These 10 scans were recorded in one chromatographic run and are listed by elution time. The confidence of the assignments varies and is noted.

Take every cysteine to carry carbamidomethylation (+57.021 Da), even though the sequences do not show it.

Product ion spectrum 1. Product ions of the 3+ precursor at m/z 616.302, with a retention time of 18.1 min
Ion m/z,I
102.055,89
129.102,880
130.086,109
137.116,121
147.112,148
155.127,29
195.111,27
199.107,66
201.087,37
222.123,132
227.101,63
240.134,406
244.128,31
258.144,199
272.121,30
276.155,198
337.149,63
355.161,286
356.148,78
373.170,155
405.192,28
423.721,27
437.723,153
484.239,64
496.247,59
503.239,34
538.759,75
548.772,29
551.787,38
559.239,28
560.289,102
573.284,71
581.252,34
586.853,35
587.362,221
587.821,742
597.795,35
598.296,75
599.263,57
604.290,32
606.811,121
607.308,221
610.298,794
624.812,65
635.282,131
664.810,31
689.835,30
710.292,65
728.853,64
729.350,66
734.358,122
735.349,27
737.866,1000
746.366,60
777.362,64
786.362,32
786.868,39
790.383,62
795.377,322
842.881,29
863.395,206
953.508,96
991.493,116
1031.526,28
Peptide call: EKDPEEKKEVTEEEK (0.99)
Matched peaks:
y12(2+) 737.87
y1-H2O 129.10
prec-H2O(3+) 610.30
b2-H2O 240.13
y13(2+) 795.38
b3-H2O 355.16
y7 863.40
b2 258.14
y2 276.16
b3 373.17
y1 147.11
y5 635.28
y6 734.36
b10(2+) 606.81
y8 991.49
y1-NH3 130.09
y9(2+) 560.29
a1 102.06
b3-NH3 356.15
b10-NH3(2+) 598.30
y14(3+) 573.28
y12-NH3(2+) 729.35
b6-H2O 710.29
y10(2+) 624.81
b8-NH3(2+) 484.24
b13-H2O(2+) 777.36
y12-H2O(2+) 728.85
b4-NH3(2+) 227.10
y8(2+) 496.25
b5 599.26
y13-NH3(2+) 786.87
y9-NH3(2+) 551.79
b10-H2O(2+) 597.80
b5-H2O 581.25
b13(2+) 786.36
KD internal 244.13
y3 405.19

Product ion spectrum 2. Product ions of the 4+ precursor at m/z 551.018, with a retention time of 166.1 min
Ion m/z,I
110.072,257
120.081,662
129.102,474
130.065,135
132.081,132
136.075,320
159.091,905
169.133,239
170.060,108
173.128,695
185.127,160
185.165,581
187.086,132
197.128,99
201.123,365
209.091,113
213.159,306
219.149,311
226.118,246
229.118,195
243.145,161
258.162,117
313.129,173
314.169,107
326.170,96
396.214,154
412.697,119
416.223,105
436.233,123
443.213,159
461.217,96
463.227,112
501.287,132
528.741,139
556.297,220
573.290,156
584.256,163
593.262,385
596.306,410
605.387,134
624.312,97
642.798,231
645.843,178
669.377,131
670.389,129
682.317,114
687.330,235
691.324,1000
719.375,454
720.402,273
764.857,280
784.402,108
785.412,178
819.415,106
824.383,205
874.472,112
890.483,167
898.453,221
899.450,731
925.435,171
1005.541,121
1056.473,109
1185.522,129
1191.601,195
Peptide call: GSWVNKFPVEMTHNHNFR as its M+1 isotope (0.90)
Matched peaks:
y11(2+) 691.32
imm. W 159.09
b8-H2O+i 899.45
imm. F 120.08
y9(2+) 593.26
VE-CO internal 201.12
y12(2+) 764.86
imm. H 110.07
PV-CO internal 169.13
y5 687.33
y10(2+) 642.80
b8-H2O 898.45
y6 824.38
VE internal 229.12
b3-H2O 313.13
y7 925.44
y9-H2O(2+) 584.26
NK internal 243.15
y4 573.29
y8(2+) 528.74
y9 1185.52
y3 436.23
y6(2+) 412.70
y11-H2O(2+) 682.32
y7(2+) 463.23
y8 1056.47
b7 819.42
PV internal 197.13
PVE internal 326.17
y11(3+) 461.22

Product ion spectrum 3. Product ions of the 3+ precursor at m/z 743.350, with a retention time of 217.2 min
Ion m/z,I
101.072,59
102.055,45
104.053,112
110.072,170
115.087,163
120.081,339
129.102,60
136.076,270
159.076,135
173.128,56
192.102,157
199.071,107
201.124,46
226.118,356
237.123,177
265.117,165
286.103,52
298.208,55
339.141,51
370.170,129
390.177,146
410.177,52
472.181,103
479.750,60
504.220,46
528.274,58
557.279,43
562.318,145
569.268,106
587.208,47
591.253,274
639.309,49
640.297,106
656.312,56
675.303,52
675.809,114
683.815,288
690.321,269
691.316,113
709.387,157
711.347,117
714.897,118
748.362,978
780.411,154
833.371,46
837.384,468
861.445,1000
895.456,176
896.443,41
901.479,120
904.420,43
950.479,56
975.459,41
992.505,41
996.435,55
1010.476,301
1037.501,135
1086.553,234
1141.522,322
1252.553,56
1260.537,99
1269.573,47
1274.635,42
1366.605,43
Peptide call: IYRAEDIPQMDDAFSQTVK as its M+1 isotope (0.90)
Matched peaks:
b7 861.45
b6 748.36
PQ internal 226.12
imm. F 120.08
y10 1141.52
y9 1010.48
y12(2+) 683.82
imm. Y 136.08
b9 1086.55
y8 895.46
y6 709.39
y7 780.41
y5 562.32
y12-NH3(2+)+i 675.81
imm. M 104.05
PQMD internal 472.18
y1-H2O 129.10
b8(2+) 479.75
imm. Q 101.07
y11-NH3 1252.55
TV-CO internal 173.13
y12-NH3(2+) 675.30
PQMDD internal 587.21
y11 1269.57
b14(2+) 833.37
TV internal 201.12
imm. E 102.06

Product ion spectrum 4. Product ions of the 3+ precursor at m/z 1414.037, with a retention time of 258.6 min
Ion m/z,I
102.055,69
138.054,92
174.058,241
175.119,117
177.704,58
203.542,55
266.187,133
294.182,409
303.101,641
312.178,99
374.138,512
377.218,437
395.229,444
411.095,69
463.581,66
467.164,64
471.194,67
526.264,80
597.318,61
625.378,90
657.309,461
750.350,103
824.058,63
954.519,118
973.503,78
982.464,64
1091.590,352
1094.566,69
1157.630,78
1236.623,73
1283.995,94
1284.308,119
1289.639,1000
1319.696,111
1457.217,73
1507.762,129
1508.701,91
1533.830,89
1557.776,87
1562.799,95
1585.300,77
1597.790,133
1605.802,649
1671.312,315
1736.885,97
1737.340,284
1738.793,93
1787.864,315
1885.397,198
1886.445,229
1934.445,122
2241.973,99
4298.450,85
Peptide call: (ac)-MEAPPVTMMPVTGGTINMMEYLLQGSVLDHSLESLIHR (0.90)
Matched peaks:
y35(3+) 1289.64
y29(2+) 1605.80
b2 303.10
b3 374.14
PPVTMM internal 657.31
PPVT internal 395.23
PPV internal 294.18
y9 1091.59
y30(2+) 1671.31
b1 174.06
y27(2+) 1507.76
y8 954.52
y1 175.12
y11 1319.70
b7-H2O 750.35
y2 312.18
y31(2+) 1736.89
y14 1562.80
y5 625.38
PPVTM internal 526.26
y26(2+) 1457.22
imm. E 102.06
b4 471.19

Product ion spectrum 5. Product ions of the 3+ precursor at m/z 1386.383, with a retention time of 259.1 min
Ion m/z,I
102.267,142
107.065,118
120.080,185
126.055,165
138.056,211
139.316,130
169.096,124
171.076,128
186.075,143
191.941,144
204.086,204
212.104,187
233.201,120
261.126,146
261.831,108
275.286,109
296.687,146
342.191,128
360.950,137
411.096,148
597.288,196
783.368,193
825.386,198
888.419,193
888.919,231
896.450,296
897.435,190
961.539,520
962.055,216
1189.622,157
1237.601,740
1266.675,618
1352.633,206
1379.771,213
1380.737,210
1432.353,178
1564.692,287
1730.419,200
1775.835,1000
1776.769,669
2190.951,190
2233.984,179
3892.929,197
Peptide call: GAWRPSLNIATVLTSIQLLMSEPNPDDPLMADISSEFK (0.90)
Matched peaks:
y16 1775.84
y11 1237.60
b12 1266.68
b18(2+) 961.54
y8 896.45
y14 1564.69
y16(2+)+i 888.92
b13 1379.77
y12 1352.63
y7 825.39
y5 597.29
y16(2+) 888.42
imm. F 120.08

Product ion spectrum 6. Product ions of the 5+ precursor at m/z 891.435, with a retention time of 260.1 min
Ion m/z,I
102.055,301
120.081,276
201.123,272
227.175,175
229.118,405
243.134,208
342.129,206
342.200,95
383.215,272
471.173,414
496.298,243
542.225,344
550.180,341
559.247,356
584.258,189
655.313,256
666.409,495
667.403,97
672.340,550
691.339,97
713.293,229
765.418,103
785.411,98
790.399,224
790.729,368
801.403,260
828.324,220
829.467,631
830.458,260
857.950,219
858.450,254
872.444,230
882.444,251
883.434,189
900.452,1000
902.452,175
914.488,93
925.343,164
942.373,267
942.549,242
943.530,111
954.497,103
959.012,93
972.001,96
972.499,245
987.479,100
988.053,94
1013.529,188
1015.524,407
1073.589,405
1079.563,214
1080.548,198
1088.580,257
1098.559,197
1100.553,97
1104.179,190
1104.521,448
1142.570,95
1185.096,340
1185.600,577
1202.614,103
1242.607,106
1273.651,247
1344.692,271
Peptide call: QALDMILDLEPDEELEDNPNQSDLIEQAAEMLYGLIHAR as its M+1 isotope (0.65) or QALDMILDLEPDEELEDN(deam)PNQSDLIEQAAEMLYGLIHAR (0.15) or QALDMILDLEPDEELEDNPN(deam)QSDLIEQAAEMLYGLIHAR (0.05)
Matched peaks (first sequence):
b8 900.45
y7 829.47
y10-NH3 1185.60
b6 672.34
y6 666.41
y29(3+)+i 1104.52
EPDE internal 471.17
y18(2+) 1015.52
LD internal 229.12
y9 1073.59
y21(3+)+i 790.73
b5 559.25
b5-NH3 542.23
y21(2+) 1185.10
imm. E 102.06
LD-CO internal 201.12
y3 383.22
y12 1344.69
y14(2+) 801.40
b6-NH3 655.31
y15(2+)+i 858.45
b8-H2O 882.44
y11 1273.65
y17(2+)+i 972.50
y4 496.30
y8 942.55
PDEELE internal 713.29
y21(3+) 790.40
y15(2+) 857.95
y19(2+) 1079.56
LE internal 243.13
EPD internal 342.13
y29(3+) 1104.18
PDEEL internal 584.26
b8-NH3 883.43
b9 1013.53
IL internal 227.18
y10 1202.61
b7 785.41
y17(2+) 972.00
ILD internal 342.20
b10 1142.57
y16(2+) 914.49

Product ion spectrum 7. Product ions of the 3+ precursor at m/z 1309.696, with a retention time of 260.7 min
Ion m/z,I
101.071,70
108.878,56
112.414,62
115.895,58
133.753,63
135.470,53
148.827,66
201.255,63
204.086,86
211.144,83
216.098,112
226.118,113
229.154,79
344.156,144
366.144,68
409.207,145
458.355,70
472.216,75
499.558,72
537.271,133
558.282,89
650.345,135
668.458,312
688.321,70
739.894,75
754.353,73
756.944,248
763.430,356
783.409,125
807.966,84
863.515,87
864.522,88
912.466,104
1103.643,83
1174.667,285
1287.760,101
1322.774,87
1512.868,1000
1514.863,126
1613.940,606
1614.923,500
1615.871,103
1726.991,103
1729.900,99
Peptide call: NTTLGNSLQESLDELIQSQQITPQLALQVLLQFDK as its M+1 isotope (0.85)
Matched peaks:
y13 1512.87
y14 1613.94
y6 763.43
y10 1174.67
y13(2+) 756.94
y3 409.21
QSQ internal 344.16
y5 650.35
y4 537.27
b8-H2O 783.41
PQ internal 226.12
b2 216.10
y15 1726.99
y11 1287.76
y9 1103.64
QSQQ internal 472.22
imm. Q 101.07
b7 688.32

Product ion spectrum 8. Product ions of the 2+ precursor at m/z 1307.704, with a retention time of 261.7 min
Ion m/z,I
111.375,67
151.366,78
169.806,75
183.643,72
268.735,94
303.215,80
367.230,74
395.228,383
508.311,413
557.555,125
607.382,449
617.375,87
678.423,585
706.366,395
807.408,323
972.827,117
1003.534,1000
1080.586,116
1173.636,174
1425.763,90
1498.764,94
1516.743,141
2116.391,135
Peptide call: (pyro)-QLAVLVAFSSVTNQGLPVTPTFWR (0.90)
Matched peaks:
y8 1003.53
b7 678.42
b6 607.38
b5 508.31
y5 706.37
b4 395.23
y6 807.41
y10 1173.64
b15 1498.76
a4 367.23

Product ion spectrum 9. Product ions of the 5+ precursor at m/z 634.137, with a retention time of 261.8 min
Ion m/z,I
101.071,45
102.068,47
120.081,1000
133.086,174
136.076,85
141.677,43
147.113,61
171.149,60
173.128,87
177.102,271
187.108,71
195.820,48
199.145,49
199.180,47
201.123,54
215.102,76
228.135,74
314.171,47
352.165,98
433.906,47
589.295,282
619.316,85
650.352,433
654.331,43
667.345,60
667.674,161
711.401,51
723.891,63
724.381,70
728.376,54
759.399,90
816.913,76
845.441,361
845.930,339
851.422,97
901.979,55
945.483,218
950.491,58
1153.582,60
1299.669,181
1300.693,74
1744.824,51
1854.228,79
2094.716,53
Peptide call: GFFATLVDVVVQSLGDAFPELKKDPDMVK as its M+1 isotope (0.90)
Matched peaks:
imm. F 120.08
y11(2+) 650.35
y15(2+) 845.44
y5 589.30
a2 177.10
y17(2+) 945.48
b3 352.17
b8 851.42
y13(2+) 759.40
SL-CO internal 173.13
b6-H2O 619.32
y14(2+) 816.91
VD internal 215.10
VQ internal 228.14
VD-CO internal 187.11
y12(2+) 723.89
y1 147.11
VV-CO internal 171.15
b9 950.49
y16(2+) 901.98
SL internal 201.12
PELKKD internal 711.40
VV internal 199.15
VDV internal 314.17
y11(3+) 433.91
imm. Q 101.07

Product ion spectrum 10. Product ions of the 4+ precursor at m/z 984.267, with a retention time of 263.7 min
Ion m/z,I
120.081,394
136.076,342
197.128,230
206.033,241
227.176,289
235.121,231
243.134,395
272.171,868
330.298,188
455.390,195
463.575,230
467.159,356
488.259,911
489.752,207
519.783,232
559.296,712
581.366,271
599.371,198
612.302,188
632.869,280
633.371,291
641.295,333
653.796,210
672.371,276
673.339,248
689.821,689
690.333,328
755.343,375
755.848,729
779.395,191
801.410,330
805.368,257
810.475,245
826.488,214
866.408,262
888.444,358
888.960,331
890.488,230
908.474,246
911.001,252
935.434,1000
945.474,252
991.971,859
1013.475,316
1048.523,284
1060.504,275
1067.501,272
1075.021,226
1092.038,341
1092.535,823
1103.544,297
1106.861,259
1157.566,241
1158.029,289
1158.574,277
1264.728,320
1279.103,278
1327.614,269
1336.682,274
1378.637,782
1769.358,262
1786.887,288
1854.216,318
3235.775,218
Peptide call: LLLTGTPVQNNLLELMSLLNFVMPHMFSSSTSEIR as its M+1 isotope (0.90)
Matched peaks:
y16(2+) 935.43
y17(2+) 991.97
y19(2+)+i 1092.54
y12 1378.64
y13(2+)+i 755.85
y12(2+) 689.82
imm. F 120.08
y13(2+) 755.34
y19(2+) 1092.04
y11(2+) 641.30
b12 1264.73
y9 1013.48
b2 227.18
y18(2+) 1048.52
b6-H2O 581.37
y8 866.41
y20(2+) 1157.57
b6 599.37
y7 779.40

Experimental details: Organism(s): Homo sapiens. Sample details: strain: HCT116; material: cells; medium: SILAC RPMI 1640 with dialysed fetal bovine serum; method: triple SILAC, Q Exactive DDA Top12 proteome. The peptides come from proteins digested with trypsin. The fragmentation method was HCD.